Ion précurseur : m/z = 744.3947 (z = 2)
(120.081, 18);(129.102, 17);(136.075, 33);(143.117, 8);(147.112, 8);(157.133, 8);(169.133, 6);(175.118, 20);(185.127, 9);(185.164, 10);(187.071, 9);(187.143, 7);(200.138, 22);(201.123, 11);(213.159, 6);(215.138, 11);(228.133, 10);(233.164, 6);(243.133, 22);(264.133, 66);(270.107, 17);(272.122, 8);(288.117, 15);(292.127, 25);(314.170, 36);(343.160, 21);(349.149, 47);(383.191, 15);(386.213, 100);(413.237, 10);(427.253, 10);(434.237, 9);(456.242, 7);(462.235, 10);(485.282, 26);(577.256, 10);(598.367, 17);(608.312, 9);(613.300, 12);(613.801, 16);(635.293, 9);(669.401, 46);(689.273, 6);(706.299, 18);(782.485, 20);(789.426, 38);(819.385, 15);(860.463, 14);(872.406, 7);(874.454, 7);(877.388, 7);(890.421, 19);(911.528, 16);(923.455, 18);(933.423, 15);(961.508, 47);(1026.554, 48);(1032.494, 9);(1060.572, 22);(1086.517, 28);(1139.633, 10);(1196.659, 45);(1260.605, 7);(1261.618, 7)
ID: (cam)-AYGIDEIALVPGGR (favoured)
Precursor neutral mass: 1486.775 Da
Ion assignments: 136.075 imm. Y; 157.133 internal IA-CO; 175.118 y1; 185.127 internal IA; 185.164 internal LV-CO; 213.159 internal LV; 215.138 internal EI-CO; 243.133 internal EI; 264.133 a2; 292.127 b2; 314.170 internal EIA; 349.149 b3; 386.213 y4; 427.253 internal EIAL; 434.237 a4; 462.235 b4; 485.282 y5; 577.256 b5; 598.367 y6; 669.401 y7; 706.299 b6; 782.485 y8; 819.385 b7; 872.406 b8-H2O; 890.421 b8; 911.528 y9; 1026.554 y10; 1139.633 y11; 1196.659 y12

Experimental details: Recorded for this sample: organism: Synechococcus; treatment: cyanophage infection. For digestion, trypsin was used. Acquired on Q Exactive with HCD.